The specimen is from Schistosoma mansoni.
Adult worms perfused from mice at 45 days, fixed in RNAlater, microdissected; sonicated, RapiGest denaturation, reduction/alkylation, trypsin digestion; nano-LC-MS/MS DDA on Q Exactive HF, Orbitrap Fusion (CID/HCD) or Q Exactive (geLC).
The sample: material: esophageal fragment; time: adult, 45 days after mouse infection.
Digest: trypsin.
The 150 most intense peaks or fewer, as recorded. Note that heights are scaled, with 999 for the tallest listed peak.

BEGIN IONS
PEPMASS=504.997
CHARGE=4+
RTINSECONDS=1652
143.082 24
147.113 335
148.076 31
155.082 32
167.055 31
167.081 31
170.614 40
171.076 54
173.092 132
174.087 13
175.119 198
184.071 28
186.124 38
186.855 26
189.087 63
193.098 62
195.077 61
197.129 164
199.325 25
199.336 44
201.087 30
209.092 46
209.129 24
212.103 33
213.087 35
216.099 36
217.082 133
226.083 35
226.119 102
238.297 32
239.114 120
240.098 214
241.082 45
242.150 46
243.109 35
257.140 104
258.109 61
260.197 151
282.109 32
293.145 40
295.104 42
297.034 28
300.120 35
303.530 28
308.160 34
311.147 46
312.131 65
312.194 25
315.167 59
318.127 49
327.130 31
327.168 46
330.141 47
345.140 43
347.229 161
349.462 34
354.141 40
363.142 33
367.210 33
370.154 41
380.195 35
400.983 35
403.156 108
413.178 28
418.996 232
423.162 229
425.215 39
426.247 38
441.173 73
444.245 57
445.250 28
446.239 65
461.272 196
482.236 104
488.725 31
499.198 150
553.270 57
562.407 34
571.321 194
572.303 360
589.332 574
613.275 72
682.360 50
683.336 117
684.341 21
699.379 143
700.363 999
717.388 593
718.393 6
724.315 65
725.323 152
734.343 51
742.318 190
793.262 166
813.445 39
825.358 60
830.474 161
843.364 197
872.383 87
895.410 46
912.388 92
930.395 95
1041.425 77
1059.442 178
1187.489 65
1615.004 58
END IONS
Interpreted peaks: y1 +K at 147.11 | y2 +L at 260.20 | y3 +S at 347.23 | y4 +N at 461.27 | y5 +Q at 589.33 | y6 +Q at 717.39 | y7 +L at 830.47 | b3²⁺ +DKT at 173.09 | b4 +H at 482.24 | b5 +M at 613.28 | b6 +E at 742.32 | b7 +T at 843.36 | b8 +S at 930.40 | b9 +E at 1059.44 | b10 +Q at 1187.49 | y4-NH3 at 444.25 | y5-H2O at 571.32 | y5-NH3 at 572.30 | y6-H2O at 699.38 | y6-NH3 at 700.36 | y7-NH3 at 813.45 | b2-H2O at 226.12 | b3-H2O at 327.17 | b6-H2O at 724.32 | b7-H2O at 825.36 | b7-H2O²⁺ at 413.18 | b8-H2O at 912.39 | b9-H2O at 1041.43 | TS-H2O internal at 171.08 | TS internal at 189.09 | SE internal at 217.08 | TH internal at 239.11 | EQ-H2O internal at 240.10 | QL internal at 242.15 | QN internal at 243.11 | EQ internal at 258.11 | ETS-H2O internal at 300.12 | QNS-H2O internal at 312.13 | NSL internal at 315.17 | ETS internal at 318.13 | SEQ-H2O internal at 327.13 | QNS internal at 330.14 | SEQ internal at 345.14 | KTH internal at 367.21 | THM internal at 370.15 | THME internal at 499.20 | y4-NH3 isotope at 445.25 | y6 isotope at 718.39
Call: DKTHMETSEQLQQNSLK, 0.99
Modifications: none | Chemical formula: C82H137N25O32S | Explained intensity: 67% | Bond coverage: 14 of 16 | Measured neutral mass: 2015.959 Da